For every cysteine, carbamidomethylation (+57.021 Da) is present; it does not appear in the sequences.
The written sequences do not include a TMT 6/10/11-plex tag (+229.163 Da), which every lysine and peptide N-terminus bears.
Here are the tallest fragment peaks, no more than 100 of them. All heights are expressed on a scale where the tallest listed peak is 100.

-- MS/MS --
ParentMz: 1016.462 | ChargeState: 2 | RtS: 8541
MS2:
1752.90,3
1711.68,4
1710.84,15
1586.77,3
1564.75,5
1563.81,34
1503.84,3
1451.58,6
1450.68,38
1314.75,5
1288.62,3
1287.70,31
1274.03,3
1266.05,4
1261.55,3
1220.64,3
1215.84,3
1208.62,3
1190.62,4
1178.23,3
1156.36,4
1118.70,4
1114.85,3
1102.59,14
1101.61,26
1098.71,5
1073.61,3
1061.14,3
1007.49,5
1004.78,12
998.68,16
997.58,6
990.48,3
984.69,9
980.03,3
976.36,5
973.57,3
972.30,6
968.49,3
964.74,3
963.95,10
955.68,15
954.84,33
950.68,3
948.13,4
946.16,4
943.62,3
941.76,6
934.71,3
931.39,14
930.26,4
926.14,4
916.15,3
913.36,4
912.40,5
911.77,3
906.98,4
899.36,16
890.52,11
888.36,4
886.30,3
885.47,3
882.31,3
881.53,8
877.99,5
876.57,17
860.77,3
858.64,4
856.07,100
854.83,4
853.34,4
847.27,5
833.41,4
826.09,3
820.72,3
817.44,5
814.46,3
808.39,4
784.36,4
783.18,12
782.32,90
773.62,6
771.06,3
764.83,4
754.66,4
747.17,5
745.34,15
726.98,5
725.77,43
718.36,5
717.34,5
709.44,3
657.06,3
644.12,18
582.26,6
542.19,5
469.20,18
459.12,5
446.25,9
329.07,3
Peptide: TDPNNSNEWYLFSES - 99%
Mods: only the fixed ones
Chemical formula: C87[13C]4H127N20[15N]O32
Protein's organism: Paratrimastix pyriformis
Measured neutral mass: 2030.909 Da
Termini: one end was not made by the enzyme
Stretches of unproven order: T1-D2, P3-N5, S6-E8, S13-S15
What each peak is: 446.25 is b2, 469.20 is y4, 582.26 is y5, 745.34 is y6, 931.39 is y7, 1007.49 is parent-H2O^2, 1101.61 is b8, 1102.59 is b8 iso1, 1261.55 is y10, 1287.70 is b9, 1288.62 is b9 iso1, 1450.68 is b10, 1451.58 is b10 iso1, 1563.81 is b11, 1564.75 is b11 iso1, 1586.77 is y13, 1710.84 is b12, 1711.68 is b12 iso1

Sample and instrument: Sample source (organism): Paratrimastix pyriformis. The enzyme used for digestion was trypsin. How were the spectra acquired? On Orbitrap Fusion, using CID. Fragment masses are of low resolution, good to about 0.5 m/z.